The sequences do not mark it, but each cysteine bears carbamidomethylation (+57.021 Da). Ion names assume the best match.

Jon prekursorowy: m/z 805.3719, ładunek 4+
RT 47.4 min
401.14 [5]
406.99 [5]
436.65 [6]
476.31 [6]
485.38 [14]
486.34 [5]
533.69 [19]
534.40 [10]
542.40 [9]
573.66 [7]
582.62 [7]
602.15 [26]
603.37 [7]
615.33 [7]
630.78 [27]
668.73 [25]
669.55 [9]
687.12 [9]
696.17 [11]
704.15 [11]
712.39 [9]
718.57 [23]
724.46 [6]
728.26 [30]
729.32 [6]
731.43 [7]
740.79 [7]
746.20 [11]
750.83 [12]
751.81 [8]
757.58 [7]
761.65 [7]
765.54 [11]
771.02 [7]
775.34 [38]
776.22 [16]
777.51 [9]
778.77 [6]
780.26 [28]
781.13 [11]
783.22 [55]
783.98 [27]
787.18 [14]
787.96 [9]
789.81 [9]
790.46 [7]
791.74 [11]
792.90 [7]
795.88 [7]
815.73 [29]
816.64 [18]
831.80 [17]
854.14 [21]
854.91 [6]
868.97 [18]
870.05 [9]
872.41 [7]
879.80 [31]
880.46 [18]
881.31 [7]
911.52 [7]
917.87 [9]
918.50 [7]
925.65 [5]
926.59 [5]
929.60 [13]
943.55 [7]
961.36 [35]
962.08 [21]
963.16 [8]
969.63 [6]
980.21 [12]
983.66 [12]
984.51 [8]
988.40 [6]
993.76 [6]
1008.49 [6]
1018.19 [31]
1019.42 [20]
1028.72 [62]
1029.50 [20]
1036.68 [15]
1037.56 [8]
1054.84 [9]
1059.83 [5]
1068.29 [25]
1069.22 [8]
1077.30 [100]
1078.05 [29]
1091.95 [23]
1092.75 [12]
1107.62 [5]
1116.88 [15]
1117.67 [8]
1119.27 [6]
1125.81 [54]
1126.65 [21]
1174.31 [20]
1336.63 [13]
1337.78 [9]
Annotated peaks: 436.65 = b7++, 485.38 = b8++, 542.40 = y4, 615.33 = b5, 630.78 = b11++, 718.57 = y19+++, 728.26 = y6, 729.32 = y6 13C, 775.34 = b6, 776.22 = b6 13C, 783.22 = y21+++, 815.73 = y22+++, 868.97 = y23+++, 872.41 = b7, 929.60 = y16++, 969.63 = b8, 980.21 = y17++, 983.66 = y9, 984.51 = y9 13C, 1028.72 = y18++, 1077.30 = y19++, 1125.81 = y20++, 1174.31 = y21++, 1336.63 = y12-H2O, 1337.78 = y12-H2O 13C
Possible sequences:
1) LDKEECPPPPPTGWEMYHAPGTSVFYGR (near certain, 99%)
Mass error: -1.6 ppm | Matched intensity: 40% | Cleavages seen: 11 of 27 | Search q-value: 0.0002 | From protein: Mitochondrial glycoprotein-like protein (Tb07.21H15.310, Q57XS8) | Protein positions: 118-145

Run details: The sample comes from Trypanosoma brucei brucei TREU927. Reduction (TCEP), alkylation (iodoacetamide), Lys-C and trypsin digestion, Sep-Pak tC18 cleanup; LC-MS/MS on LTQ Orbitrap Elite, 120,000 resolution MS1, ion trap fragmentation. Digestion: trypsin. MS used: LTQ Orbitrap Elite. Expect fragment mass errors of up to 0.5 m/z.